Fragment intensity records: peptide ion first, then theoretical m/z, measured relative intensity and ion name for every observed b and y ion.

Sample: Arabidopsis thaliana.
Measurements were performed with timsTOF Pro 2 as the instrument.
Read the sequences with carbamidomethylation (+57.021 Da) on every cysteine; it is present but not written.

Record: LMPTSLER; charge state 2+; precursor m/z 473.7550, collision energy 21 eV
417.246	26	y3
504.278	26	y4
605.325	41	y5
702.378	100	y6
833.419	13	y7

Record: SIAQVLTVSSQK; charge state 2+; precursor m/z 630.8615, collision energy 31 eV
400.219	45	b4
449.235	56	y4
499.287	58	b5
548.304	66	y5
649.352	100	y6
762.436	73	y7
861.504	70	y8
989.563	45	y9
1060.600	41	y10

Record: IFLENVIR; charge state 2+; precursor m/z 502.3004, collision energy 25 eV
374.244	45	b3
501.314	75	y4
630.357	100	y5
716.398	53	b6
743.441	64	y6
890.509	55	y7

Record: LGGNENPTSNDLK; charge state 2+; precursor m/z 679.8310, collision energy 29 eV
260.197	63	y2
342.177	71	b4
375.224	58	y3
471.220	13	b5
576.299	42	y5
585.263	32	b6
677.346	28	y6
682.315	15	b7
774.399	100	y7
783.363	15	b8
888.442	43	y8
984.438	21	b10
1017.485	36	y9
1099.465	4	b11
1212.549	5	b12
1245.571	43	y12

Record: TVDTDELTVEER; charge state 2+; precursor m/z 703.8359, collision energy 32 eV
532.225	88	b5
532.273	36	y4
633.320	50	y5
661.268	100	b6
746.404	50	y6
774.352	62	b7
875.447	65	y7
974.468	57	b9
990.474	49	y8
1091.521	61	y9
1103.510	28	b10
1206.548	44	y10

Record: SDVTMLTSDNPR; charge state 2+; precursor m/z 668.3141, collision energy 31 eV
403.182	58	b4
534.223	45	b5
588.274	54	y5
647.307	17	b6
689.321	100	y6
748.355	56	b7
802.405	98	y7
933.446	67	y8
1034.494	68	y9
1064.456	65	b10

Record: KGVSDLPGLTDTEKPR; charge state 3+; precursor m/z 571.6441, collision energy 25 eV
480.261	100	y8^2+
557.299	62	y10^2+
600.335	55	b6
613.841	77	y11^2+
630.357	40	y5
671.354	11	y12^2+
745.384	60	y6
754.409	35	b8
846.432	49	y7
867.493	24	b9
959.516	13	y8
968.541	27	b10
1016.537	30	y9
1113.590	43	y10